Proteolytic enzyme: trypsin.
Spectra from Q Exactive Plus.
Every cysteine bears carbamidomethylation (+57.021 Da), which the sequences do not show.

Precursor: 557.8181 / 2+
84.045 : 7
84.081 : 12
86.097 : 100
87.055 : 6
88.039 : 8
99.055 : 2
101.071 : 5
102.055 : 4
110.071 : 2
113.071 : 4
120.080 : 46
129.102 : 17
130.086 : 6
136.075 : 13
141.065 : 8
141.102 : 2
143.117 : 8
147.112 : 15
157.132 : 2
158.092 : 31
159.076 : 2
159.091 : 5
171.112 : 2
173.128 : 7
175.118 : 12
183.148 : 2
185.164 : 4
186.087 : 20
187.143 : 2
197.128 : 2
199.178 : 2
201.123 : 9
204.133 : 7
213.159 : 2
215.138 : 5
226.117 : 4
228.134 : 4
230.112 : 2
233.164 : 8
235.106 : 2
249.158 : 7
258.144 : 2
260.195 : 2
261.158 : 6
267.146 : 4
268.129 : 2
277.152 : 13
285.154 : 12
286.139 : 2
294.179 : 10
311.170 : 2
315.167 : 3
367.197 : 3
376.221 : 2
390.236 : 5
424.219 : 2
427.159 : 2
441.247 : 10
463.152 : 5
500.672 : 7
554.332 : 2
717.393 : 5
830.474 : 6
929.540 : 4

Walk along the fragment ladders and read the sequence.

Precursor m/z 557.8181 at 2+ works out to 1113.622 Da neutral mass.

Take water plus a proton (19.018) as the start and read the y series from the C-terminus:
y1 147.112: +128.094 = K
y2 294.179: +147.067 = F
y3 441.247: +147.068 = F
y4 554.332: +113.085 = L/I
y5 717.393: +163.061 = Y
y6 830.474: +113.081 = L/I
y7 929.540: +99.066 = V
Gap from the last y ion to MH+: 185.09 = tentatively A + N, or G + Q, order unknown

b series (read from the N-terminus; start 1.007, a proton):
b2 186.087: +185.080 = tentatively A + N, or G + Q, order unknown
b3 285.154: +99.067 = V

That gives <gap 185.080>VLYLFFK; these steps do not settle the rest. Any L could be I.

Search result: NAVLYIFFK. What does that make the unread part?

NA accounts for the 185.080 gap (calc. 185.080).
Total: 1113.622 Da calculated, 1113.622 Da from the precursor.

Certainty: firm
Fragment annotation:
- immonium L/I, 86.097
- immonium F, 120.080
- a2, 158.092
- b2, 186.087
- y1-H2O, 129.102
- y1, 147.112
- immonium Y, 136.075
- y2-NH3, 277.152
- immonium K-NH3, 84.081
- b3, 285.154
- y2, 294.179
- y3, 441.247
- internal AV-CO, 143.117
- internal IF-CO, 233.164
- y6, 830.474
- y1-NH3, 130.086
- internal IF, 261.158
- a1, 87.055
- y5, 717.393
- internal LYI, 390.236
- y7, 929.540
- b3-H2O, 267.146
- internal VL-CO, 185.164
- internal VLY, 376.221
- y4, 554.332
- y3-NH3, 424.219
- internal VL, 213.159
- internal AV, 171.112
- b3-NH3, 268.129